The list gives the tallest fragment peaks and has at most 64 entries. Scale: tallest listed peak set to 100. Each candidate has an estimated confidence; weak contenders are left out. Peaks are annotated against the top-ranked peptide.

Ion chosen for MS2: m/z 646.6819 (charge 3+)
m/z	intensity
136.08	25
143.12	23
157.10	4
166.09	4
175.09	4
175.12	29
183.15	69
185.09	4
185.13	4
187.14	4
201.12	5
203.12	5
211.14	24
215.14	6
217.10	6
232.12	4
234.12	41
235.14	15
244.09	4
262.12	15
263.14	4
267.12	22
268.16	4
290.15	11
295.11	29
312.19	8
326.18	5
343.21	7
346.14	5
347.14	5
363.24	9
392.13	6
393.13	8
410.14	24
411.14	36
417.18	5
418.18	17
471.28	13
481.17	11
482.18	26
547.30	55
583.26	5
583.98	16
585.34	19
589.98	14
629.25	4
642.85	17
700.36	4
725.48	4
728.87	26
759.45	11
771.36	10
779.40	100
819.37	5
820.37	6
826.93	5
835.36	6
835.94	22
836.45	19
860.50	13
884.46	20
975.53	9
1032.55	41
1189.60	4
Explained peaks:
| m/z | ion |
|---|---|
| 175.12 | y1 +R |
| 343.21 | y3 +PA |
| 725.48 | y6 +RII |
| 363.24 | y6 2+ |
| 471.28 | y8 2+ +TD |
| 585.34 | y10 2+ +ID |
| 642.85 | y11 2+ +D |
| 700.36 | y12 2+ +D |
| 728.87 | y13 2+ +G |
| 779.40 | y14 2+ +T |
| 835.94 | y15 2+ +L |
| 884.46 | y16 2+ +P |
| 589.98 | y16 3+ |
| 268.16 | b3 +GIP |
| 326.18 | y3-NH3 |
| 826.93 | y15-H2O 2+ |
| 143.12 | a2 |
| 312.19 | internal PLT |
Top candidate: GIPLTGDDIDTDRIIPAR (secure, 99%)
Formula: C83H140N24O29

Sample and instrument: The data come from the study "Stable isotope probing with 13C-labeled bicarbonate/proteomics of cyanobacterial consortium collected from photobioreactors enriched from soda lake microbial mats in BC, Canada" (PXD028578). The sample was taken from Phormidium sp. OSCR. Cell pellets lysed in SDT buffer with bead beating and heating; FASP tryptic digestion; nanoLC on 50 cm PepMap C18 column, 260 min gradient, Q Exactive Plus Orbitrap; 13C/12C of peptides by Calis-p. Sample details: material: cell pellet; treatment: 13C-bicarbonate (2% 13C); setting: stirred photobioreactor, 16:8 h light:dark. Protease used: trypsin. Ion dissociation was performed by HCD.